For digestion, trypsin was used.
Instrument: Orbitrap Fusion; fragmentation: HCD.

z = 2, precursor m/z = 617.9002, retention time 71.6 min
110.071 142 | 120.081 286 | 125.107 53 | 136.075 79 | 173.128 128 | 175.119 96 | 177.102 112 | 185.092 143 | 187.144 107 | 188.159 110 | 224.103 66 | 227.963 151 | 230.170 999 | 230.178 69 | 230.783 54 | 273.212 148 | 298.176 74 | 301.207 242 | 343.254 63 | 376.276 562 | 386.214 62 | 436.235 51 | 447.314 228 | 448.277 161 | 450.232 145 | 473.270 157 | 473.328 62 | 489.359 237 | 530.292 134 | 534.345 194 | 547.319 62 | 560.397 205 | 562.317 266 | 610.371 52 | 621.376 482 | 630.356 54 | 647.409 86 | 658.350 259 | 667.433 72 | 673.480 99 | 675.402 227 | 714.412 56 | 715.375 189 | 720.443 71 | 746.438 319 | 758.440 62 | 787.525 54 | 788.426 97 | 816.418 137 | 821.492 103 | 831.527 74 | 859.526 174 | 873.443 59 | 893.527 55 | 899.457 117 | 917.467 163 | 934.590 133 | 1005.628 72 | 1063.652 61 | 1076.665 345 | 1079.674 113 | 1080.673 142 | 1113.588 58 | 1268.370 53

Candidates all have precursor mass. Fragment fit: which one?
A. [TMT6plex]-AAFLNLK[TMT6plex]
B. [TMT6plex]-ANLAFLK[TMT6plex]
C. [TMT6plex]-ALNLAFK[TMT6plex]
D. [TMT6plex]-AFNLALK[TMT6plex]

The peptide is [TMT6plex]-AFNLALK[TMT6plex] (D). b and y ion matches: 6 for A, 6 for B, 5 for C and 12 for D.

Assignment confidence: 99%
Annotated peaks: 120.081: immonium F | 230.170: cleaved tag | 273.212: a1 | 301.207: b1 | 376.276: y1 | 448.277: b2 | 489.359: y2 | 560.397: y3 | 562.317: b3 | 647.409: a4 | 673.480: y4 | 675.402: b4 | 746.438: b5 | 787.525: y5 | 831.527: a6 | 859.526: b6 | 934.590: y6